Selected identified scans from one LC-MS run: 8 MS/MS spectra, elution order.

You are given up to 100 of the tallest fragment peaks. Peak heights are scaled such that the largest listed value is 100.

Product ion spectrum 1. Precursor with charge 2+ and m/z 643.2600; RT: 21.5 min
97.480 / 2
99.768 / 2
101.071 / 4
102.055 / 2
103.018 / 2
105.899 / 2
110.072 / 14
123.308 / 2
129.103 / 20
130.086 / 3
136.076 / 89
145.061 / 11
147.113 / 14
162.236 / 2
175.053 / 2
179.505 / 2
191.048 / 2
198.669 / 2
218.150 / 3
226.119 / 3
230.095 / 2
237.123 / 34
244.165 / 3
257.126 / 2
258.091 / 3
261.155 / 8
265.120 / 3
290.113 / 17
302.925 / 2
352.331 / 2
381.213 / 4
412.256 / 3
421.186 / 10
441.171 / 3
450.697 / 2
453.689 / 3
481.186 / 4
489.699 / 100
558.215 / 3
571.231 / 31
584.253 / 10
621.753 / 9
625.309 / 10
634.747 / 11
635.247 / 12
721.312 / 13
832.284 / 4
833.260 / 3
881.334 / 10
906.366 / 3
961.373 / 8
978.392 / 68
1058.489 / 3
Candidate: [Carbamyl]-TYPC[Carbamidomethyl]HYC[Carbamidomethyl]NK
Conf.: secure, 99%
PTMs: carbamylation on the N-terminus, carbamidomethylation on C4 and carbamidomethylation on C7 | Matched intensity: 80% | Organism: Homo sapiens | Order not fixed by the main ion series: none
Peak assignments: 110.07 [imm(H)], 129.10 [y1-H2O], 130.09 [y1-NH3], 136.08 [imm(Y)], 145.06 [b1], 147.11 [y1], 230.10 [internal PC[Carbamidomethyl]-CO], 258.09 [internal PC[Carbamidomethyl]], 261.16 [y2], 290.11 [b2-H2O], 421.19 [y3], 441.17 [y6^2+], 481.19 [y7-NH3^2+], 489.70 [y7^2+], 558.22 [internal YPC[Carbamidomethyl]H], 571.23 [y8^2+], 584.25 [y4], 634.75 [precursor-NH3^2+], 635.25 [precursor-NH3^2+ isotope], 721.31 [y5], 832.28 [internal PC[Carbamidomethyl]HYC[Carbamidomethyl]N], 881.33 [y6], 961.37 [y7-NH3], 978.39 [y7]

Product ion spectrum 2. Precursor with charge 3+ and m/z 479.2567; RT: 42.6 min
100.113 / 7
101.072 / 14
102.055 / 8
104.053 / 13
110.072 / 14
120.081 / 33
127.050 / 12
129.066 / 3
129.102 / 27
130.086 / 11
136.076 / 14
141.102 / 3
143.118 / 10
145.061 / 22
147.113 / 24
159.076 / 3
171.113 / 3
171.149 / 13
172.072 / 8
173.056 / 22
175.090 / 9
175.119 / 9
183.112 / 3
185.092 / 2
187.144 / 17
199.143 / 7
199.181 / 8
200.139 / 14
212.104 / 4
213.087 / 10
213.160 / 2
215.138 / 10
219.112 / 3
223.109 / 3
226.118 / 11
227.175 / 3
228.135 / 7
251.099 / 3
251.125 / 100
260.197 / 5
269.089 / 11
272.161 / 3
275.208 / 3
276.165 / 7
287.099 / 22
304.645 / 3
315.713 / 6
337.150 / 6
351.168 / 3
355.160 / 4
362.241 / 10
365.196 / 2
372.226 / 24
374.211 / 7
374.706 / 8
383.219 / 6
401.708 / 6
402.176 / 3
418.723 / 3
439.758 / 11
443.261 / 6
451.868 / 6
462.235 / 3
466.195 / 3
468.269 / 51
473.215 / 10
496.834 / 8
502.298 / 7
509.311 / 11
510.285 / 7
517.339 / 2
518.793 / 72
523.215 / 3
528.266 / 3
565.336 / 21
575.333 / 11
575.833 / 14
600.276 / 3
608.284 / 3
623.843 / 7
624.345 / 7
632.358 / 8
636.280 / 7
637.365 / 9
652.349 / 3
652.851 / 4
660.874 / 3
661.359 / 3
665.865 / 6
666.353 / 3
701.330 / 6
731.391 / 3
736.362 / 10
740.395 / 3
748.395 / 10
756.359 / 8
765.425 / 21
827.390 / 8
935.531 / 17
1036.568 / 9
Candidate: DGNITGIQQFSKK
Conf.: secure, 99%
PTMs: none | Matched intensity: 55% | Organism: Homo sapiens | Order not fixed by the main ion series: none
Peak assignments: 101.07 [imm(Q)], 120.08 [imm(F)], 129.10 [y1-H2O], 130.09 [y1-NH3], 143.12 [internal GI-CO], 145.06 [a2], 147.11 [y1], 159.08 [internal TG], 171.11 [internal GI], 172.07 [internal GN], 173.06 [b2], 187.14 [internal IT-CO], 200.14 [internal NI-CO], 215.14 [internal IT], 228.14 [internal NI], 269.09 [b3-H2O], 272.16 [internal ITG], 275.21 [y2], 287.10 [b3], 362.24 [y3], 374.21 [y6-H2O^2+], 374.71 [y6-NH3^2+], 383.22 [y6^2+], 439.76 [y7^2+], 468.27 [y8^2+], 509.31 [y4], 510.29 [y9-NH3^2+], 518.79 [y9^2+], 575.33 [y10^2+], 575.83 [y10^2+ isotope], 623.84 [y11-NH3^2+], 624.35 [y11-NH3^2+ isotope], 632.36 [y11^2+], 637.37 [y5], 652.35 [y12-NH3^2+], 652.85 [y12-NH3^2+ isotope], 660.87 [y12^2+], 748.40 [y6-NH3], 765.43 [y6], 935.53 [y8], 1036.57 [y9]

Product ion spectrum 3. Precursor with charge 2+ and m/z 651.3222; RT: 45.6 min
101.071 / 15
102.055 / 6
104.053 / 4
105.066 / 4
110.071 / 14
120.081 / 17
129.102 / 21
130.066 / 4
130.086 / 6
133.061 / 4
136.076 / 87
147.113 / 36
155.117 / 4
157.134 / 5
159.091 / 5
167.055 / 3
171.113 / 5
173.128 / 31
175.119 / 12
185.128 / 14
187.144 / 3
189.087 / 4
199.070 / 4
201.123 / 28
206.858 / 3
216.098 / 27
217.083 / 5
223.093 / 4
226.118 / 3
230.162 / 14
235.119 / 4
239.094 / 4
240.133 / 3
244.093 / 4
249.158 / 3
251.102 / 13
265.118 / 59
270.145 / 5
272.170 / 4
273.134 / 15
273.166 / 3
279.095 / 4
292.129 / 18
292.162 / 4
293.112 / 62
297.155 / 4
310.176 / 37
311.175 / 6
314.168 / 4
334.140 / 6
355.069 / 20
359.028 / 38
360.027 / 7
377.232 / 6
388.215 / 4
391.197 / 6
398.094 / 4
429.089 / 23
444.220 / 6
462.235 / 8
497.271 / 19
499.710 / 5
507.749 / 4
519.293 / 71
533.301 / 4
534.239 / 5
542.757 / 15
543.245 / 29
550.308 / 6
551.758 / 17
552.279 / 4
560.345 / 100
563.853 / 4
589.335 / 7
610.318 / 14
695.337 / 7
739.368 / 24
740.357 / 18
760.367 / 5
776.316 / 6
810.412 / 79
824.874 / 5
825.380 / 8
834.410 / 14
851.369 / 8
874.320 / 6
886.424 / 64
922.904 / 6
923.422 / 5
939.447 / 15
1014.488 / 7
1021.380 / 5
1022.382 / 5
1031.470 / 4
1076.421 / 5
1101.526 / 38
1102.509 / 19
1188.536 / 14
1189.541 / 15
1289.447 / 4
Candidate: LSSQFENSVYK
Conf.: secure, 99%
PTMs: none | Matched intensity: 33% | Organism: Homo sapiens | Order not fixed by the main ion series: N7-V9
Peak assignments: 101.07 [imm(Q)], 102.06 [imm(E)], 120.08 [imm(F)], 129.10 [y1-H2O], 130.09 [y1-NH3], 136.08 [imm(Y)], 147.11 [y1], 173.13 [a2], 201.12 [b2], 270.15 [b3-H2O], 297.16 [y5-NH3^2+], 310.18 [y2], 507.75 [y8^2+], 542.76 [y9-NH3^2+], 610.32 [y5], 739.37 [y6], 886.42 [y7], 1014.49 [y8], 1101.53 [y9], 1188.54 [y10], 1189.54 [y10 isotope]

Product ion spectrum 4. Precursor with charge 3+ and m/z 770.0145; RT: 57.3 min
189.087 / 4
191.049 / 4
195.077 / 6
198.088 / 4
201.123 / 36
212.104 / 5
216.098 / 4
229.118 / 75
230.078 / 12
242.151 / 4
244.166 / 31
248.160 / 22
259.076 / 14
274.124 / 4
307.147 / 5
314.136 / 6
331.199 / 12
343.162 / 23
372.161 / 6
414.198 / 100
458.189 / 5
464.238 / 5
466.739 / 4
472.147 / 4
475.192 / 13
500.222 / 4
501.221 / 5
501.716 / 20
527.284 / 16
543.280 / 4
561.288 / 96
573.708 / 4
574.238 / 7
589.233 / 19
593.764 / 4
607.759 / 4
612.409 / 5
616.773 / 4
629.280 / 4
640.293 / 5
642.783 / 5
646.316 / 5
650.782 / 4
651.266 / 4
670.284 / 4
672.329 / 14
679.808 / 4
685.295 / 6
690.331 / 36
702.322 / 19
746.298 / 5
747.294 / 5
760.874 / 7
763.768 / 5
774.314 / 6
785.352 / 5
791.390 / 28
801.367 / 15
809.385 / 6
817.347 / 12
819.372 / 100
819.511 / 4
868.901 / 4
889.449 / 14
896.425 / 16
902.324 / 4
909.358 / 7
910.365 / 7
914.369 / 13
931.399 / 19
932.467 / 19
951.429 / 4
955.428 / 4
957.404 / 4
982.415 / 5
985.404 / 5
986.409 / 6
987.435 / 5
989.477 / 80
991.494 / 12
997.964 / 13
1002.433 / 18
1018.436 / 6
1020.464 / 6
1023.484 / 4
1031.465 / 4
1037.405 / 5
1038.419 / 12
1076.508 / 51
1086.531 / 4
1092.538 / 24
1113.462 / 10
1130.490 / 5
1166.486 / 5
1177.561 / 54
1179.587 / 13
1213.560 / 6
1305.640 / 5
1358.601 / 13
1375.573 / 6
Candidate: VEMDNLDNAQTSGIEEPSETK picked at isotope +1
Conf.: probable, 90%
PTMs: none | Matched intensity: 66% | Organism: Homo sapiens | Order not fixed by the main ion series: V1-E2, M3-D4, S18-E19, T20-K21
Peak assignments: 189.09 [internal TS], 201.12 [a2], 229.12 [b2], 230.08 [internal DN], 248.16 [y2], 314.14 [internal EPS], 343.16 [internal DNL], 414.20 [internal LDNA], 458.19 [internal DNLD], 464.24 [y4], 466.74 [y8^2+], 475.19 [b4], 543.28 [y5-H2O], 561.29 [y5], 589.23 [b5], 672.33 [y6-H2O], 685.30 [b6-NH3], 690.33 [y6], 702.32 [b6], 801.37 [y7-H2O], 817.35 [b7], 819.37 [y7], 914.37 [b8-NH3], 931.40 [b8], 932.47 [y8], 985.40 [b9-NH3], 986.41 [b9-NH3 isotope], 989.48 [y9], 1002.43 [b9], 1031.47 [y19-NH3^2+], 1076.51 [y10], 1113.46 [b10-NH3], 1130.49 [b10], 1177.56 [y11], 1305.64 [y12], 1375.57 [b13]

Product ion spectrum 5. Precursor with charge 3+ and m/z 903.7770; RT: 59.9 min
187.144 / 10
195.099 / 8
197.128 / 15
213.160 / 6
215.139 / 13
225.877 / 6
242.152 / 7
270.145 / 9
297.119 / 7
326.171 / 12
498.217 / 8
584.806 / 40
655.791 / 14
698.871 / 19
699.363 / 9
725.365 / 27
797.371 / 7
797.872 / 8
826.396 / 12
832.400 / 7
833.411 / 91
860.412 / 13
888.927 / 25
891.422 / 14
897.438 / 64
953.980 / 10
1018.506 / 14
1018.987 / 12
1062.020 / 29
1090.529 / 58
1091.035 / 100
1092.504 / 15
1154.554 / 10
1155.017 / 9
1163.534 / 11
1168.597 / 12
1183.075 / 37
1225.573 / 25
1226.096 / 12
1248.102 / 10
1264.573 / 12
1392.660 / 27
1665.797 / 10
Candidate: LTEGQGSEIQPGDLDPLSRGHETSGK picked at isotope +1
Conf.: probable, 90%
PTMs: none | Matched intensity: 67% | Organism: Homo sapiens | Order not fixed by the main ion series: L1-T2, P11-D13, L14-D15, P16-K26
Peak assignments: 187.14 [a2], 197.13 [b2-H2O], 215.14 [b2], 326.17 [b3-H2O], 498.22 [internal PGDLD], 584.81 [y11^2+], 698.87 [y13^2+], 833.41 [y16^2+], 888.93 [y17-NH3^2+], 897.44 [y17^2+], 953.98 [y18^2+], 1018.51 [y19^2+], 1062.02 [y20^2+], 1090.53 [y21^2+], 1091.04 [y21^2+ isotope], 1154.55 [y22^2+], 1168.60 [y11], 1183.08 [y23^2+], 1665.80 [y16]

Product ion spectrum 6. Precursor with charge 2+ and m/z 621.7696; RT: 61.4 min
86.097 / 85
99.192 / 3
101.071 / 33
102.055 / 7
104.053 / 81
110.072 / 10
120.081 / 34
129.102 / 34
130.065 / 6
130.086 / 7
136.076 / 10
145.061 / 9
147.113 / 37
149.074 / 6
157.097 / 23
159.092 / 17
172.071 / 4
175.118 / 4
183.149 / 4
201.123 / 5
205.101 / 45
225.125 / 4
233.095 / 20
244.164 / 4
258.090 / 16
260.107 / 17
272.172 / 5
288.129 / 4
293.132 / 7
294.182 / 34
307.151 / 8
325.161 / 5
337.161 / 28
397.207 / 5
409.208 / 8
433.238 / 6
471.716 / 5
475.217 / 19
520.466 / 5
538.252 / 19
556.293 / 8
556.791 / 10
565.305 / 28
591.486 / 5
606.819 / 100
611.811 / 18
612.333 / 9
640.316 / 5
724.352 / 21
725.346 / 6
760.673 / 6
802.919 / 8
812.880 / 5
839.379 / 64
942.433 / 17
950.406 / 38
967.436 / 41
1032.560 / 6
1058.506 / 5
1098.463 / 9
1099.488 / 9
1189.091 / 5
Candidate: [Carbamyl]-TMQDSVEDFK
Conf.: secure, 99%
PTMs: carbamylation on the N-terminus | Matched intensity: 45% | Organism: Homo sapiens | Order not fixed by the main ion series: S5-V6
Peak assignments: 101.07 [imm(Q)], 102.06 [imm(E)], 104.05 [imm(M)], 120.08 [imm(F)], 129.10 [y1-H2O], 130.09 [y1-NH3], 145.06 [b1], 147.11 [y1], 258.09 [b2-H2O], 294.18 [y2], 409.21 [y3], 475.22 [y8-H2O^2+], 538.25 [y4], 724.35 [y6], 839.38 [y7], 950.41 [y8-NH3], 967.44 [y8]

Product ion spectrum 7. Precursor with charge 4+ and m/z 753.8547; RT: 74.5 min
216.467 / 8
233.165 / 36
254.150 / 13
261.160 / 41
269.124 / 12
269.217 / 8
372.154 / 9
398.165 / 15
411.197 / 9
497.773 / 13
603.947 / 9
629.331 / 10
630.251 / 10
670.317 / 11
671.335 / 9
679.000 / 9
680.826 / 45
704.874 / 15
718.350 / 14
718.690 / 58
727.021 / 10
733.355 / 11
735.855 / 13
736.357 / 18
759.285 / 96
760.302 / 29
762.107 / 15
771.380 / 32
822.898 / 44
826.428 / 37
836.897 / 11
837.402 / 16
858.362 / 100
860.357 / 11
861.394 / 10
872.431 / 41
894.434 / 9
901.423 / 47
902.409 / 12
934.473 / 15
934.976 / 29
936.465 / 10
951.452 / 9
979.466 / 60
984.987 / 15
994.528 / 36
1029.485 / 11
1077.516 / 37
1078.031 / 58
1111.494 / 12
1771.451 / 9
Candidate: RNEDDEVPVGVEMAENTDNPLRC[Carbamidomethyl]PVR picked at isotope +1
Conf.: probable, 90%
PTMs: carbamidomethylation on C23 | Matched intensity: 49% | Organism: Homo sapiens | Order not fixed by the main ion series: R1-D5, P8-V9, N16-R26
Peak assignments: 254.15 [internal PVG], 497.77 [y8-NH3^2+], 630.25 [b5], 670.32 [b12^2+], 671.34 [y11^2+], 718.69 [y19^3+], 735.86 [y12^2+], 736.36 [y12^2+ isotope], 759.29 [b6], 771.38 [y13^2+], 836.90 [y14^2+], 837.40 [y14^2+ isotope], 858.36 [b7], 901.42 [y15^2+], 979.47 [y17^2+], 994.53 [y8-NH3], 1077.52 [y19^2+], 1111.49 [b10]

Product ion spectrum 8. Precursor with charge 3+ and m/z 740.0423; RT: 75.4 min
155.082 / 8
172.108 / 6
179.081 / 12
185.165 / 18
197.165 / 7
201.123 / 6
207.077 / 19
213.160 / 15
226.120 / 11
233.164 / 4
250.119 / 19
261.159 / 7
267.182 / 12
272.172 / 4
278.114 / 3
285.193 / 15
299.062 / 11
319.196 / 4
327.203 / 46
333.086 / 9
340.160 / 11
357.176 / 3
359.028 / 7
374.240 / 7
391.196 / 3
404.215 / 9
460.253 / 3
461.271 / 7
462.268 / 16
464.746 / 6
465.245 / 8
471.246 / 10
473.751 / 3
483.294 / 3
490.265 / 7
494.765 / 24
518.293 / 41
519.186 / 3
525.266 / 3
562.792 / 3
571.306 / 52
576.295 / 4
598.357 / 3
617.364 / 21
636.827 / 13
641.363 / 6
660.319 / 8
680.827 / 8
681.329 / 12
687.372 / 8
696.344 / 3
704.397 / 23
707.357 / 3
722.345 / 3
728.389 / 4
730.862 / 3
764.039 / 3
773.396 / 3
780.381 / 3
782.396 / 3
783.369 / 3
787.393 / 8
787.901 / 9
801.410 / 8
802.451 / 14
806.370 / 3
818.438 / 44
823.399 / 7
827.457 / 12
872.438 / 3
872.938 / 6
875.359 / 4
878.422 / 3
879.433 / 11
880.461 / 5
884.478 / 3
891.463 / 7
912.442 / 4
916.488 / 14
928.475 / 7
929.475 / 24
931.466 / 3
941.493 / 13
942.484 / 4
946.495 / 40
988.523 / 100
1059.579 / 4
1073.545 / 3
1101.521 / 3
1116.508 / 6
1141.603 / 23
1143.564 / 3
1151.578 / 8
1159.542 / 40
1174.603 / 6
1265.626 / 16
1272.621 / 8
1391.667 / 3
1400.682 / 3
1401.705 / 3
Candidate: [Carbamyl]-KLPTSASVGC[Carbamidomethyl]DIQNSVGSNIK
Conf.: secure, 99%
PTMs: carbamylation on the N-terminus and carbamidomethylation on C10 | Matched intensity: 37% | Organism: Homo sapiens | Order not fixed by the main ion series: P3-T4, S5-A6, N19-K21
Peak assignments: 172.11 [b1], 267.18 [b2-H2O], 285.19 [b2], 333.09 [internal GC[Carbamidomethyl]D], 357.18 [internal DIQ], 374.24 [y3], 461.27 [y4], 464.75 [y9-H2O^2+], 465.25 [y9-NH3^2+], 473.75 [y9^2+], 483.29 [b4], 518.29 [y5], 617.36 [y6], 641.36 [b6], 687.37 [y7-NH3], 696.34 [y13^2+], 704.40 [y7], 728.39 [b7], 780.38 [y15-H2O^2+], 801.41 [y8-NH3], 818.44 [y8], 827.46 [b8], 879.43 [b17^2+], 884.48 [b9], 928.48 [y9-H2O], 929.48 [y9-NH3], 946.50 [y9], 1059.58 [y10], 1159.54 [b11], 1174.60 [y11], 1272.62 [b12], 1391.67 [y13], 1400.68 [b13]

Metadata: Sample species: Homo sapiens. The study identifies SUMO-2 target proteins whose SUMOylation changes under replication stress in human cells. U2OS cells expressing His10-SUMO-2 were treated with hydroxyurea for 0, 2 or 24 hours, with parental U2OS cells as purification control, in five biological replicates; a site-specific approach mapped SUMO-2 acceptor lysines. Sample conditions: strain: U2OS; treatment: hydroxyurea; time: 2 h; extract: His10-SUMO-2 conjugate purification (denaturing). Protease for the digest: trypsin. Acquired with HCD fragmentation.